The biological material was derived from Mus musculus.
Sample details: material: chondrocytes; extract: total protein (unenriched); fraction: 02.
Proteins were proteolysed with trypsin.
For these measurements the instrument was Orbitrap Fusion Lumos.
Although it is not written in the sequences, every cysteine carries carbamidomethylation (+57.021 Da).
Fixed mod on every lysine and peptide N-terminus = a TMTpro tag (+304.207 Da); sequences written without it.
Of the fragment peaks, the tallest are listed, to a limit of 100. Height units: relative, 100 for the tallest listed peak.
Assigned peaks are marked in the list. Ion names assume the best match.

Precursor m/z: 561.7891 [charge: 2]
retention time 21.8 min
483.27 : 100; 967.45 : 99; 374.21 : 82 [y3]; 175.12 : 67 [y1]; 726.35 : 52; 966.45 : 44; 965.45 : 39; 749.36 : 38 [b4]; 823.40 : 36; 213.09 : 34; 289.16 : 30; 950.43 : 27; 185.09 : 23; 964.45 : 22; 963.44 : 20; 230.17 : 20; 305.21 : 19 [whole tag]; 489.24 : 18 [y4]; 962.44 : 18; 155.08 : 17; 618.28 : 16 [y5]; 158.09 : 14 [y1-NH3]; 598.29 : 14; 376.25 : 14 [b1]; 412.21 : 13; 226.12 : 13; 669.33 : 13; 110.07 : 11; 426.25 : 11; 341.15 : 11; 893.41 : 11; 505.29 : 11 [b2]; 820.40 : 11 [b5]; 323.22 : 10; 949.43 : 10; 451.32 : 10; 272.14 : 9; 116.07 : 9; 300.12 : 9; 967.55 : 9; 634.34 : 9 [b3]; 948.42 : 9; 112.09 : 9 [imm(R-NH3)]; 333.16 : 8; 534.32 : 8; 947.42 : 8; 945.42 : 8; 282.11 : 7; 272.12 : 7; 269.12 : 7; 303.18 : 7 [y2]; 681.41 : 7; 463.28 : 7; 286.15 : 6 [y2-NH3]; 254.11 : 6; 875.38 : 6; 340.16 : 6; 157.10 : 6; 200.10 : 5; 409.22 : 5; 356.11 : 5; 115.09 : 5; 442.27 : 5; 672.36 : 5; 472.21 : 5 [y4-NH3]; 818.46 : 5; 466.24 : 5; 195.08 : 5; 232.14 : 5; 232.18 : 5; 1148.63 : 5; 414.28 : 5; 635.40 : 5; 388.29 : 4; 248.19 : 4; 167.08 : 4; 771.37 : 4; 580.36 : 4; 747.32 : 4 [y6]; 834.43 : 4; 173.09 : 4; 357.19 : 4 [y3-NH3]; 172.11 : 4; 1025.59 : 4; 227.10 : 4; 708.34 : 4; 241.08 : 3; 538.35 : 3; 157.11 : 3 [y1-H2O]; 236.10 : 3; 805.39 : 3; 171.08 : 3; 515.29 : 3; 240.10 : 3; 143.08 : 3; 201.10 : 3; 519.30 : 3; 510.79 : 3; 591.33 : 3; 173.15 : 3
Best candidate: AEEDAQR, 0.99
PTMs: only the fixed ones
Formula: C39[13C]7H76N12[15N]2O18
Explained intensity: 25%
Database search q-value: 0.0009
Source protein: Plectin (Plec, Q9QXS1)
Neutral mass: 1121.564 Da
Residues whose order the peaks leave open: none